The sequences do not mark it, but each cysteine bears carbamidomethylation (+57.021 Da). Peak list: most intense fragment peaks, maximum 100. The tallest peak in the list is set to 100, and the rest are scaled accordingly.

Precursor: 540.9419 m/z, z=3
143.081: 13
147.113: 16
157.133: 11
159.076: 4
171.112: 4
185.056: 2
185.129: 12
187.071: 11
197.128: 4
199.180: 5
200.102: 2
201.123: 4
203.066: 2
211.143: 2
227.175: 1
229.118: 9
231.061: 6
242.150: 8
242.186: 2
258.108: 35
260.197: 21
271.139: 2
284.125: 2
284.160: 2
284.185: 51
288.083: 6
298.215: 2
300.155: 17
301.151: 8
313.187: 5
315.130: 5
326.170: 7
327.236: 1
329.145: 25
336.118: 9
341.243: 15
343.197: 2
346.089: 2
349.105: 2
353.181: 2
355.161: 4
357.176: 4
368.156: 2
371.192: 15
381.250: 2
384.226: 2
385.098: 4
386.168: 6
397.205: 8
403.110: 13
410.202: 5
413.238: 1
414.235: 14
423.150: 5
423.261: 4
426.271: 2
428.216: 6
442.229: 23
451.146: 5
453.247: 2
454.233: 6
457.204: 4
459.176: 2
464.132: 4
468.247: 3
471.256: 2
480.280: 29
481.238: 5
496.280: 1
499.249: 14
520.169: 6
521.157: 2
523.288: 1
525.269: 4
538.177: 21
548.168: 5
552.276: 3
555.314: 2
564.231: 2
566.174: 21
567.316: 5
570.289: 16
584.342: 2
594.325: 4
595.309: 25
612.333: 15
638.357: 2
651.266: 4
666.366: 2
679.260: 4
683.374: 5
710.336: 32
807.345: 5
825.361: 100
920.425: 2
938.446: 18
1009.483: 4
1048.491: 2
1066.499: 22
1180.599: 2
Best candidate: AADALIGAIDDDGYIK
P(correct): 0.99
Modifications: none
Monoisotopic mass: 1619.8043 Da
Bond coverage: 14 of 15
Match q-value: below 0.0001
Neutral mass: 1619.804 Da
Order not shown by the fragments: none
Interpreted peaks: 147.113 = y1 +K, 260.197 = y2 +I, 423.261 = y3 +Y, 480.280 = y4 +G, 595.309 = y5 +D, 710.336 = y6 +D, 825.361 = y7 +D, 938.446 = y8 +I, 1009.483 = y9 +A, 1066.499 = y10 +G, 143.081 = b2 +AA, 258.108 = b3 +D, 329.145 = b4 +A, 442.229 = b5 +L, 555.314 = b6 +I, 612.333 = b7 +G, 683.374 = b8 +A, 242.186 = y2-H2O, 807.345 = y7-H2O, 1048.491 = y10-H2O, 594.325 = b7-H2O, 301.151 = a4, 414.235 = a5, 584.342 = a7, 157.133 = internal-AL-CO, 159.076 = internal-AD-CO, 171.112 = internal-IG, 185.129 = internal-AL, 187.071 = internal-AD, 199.180 = internal-LI-CO, 201.123 = internal-ID-CO, 203.066 = internal-DD-CO, 227.175 = internal-LI, 229.118 = internal-ID, 231.061 = internal-DD, 242.150 = internal-IGA, 288.083 = internal-DDG, 298.215 = internal-ALI, 300.155 = internal-DAL, 336.118 = internal-DGY, 346.089 = internal-DDD, 357.176 = internal-GAID, 371.192 = internal-ADAL, 403.110 = internal-DDDG, 413.238 = internal-DALI, 451.146 = internal-DDGY

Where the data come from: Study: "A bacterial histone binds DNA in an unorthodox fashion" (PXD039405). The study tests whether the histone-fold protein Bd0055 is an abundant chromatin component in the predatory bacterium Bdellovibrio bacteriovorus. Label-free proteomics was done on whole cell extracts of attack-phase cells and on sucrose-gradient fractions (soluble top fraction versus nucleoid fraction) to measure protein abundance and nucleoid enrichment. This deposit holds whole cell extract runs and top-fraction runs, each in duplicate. The sample was digested using trypsin. Note that fragmentation was by HCD.